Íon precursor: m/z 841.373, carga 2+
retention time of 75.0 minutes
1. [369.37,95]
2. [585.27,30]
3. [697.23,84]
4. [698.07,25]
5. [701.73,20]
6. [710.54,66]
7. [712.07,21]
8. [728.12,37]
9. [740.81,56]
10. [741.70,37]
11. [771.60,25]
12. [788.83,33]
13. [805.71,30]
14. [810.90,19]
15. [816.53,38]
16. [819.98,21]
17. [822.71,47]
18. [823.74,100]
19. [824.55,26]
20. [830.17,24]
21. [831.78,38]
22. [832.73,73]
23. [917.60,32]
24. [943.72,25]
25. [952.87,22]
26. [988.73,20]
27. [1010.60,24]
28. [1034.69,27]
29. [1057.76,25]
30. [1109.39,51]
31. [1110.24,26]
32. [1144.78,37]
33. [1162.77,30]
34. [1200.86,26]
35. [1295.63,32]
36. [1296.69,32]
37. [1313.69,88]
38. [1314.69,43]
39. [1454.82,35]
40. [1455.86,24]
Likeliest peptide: YVTC[Propionamide]SNGDWSEPPR - favoured, 75% / anything else - outside chance, 25%
Fragment matches: y3 +PPR = 369.37, y5 +SE = 585.27, y6 +W = 771.60, y8 +GD = 943.72, y9 +N = 1057.76, y10 +S = 1144.78, y12^2 +TC[Propionamide] = 710.54, b11 = 1313.69, b11-H2O = 1295.63, precursor-H2O^2 = 832.73, b11-H2O 13C = 1296.69, b11 13C = 1314.69

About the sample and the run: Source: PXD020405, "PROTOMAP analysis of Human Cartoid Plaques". Sampled organism(s): Homo sapiens. enzyme=trypsin. Fragmentation by CID. Fragment masses are of low resolution, good to about 0.5 m/z.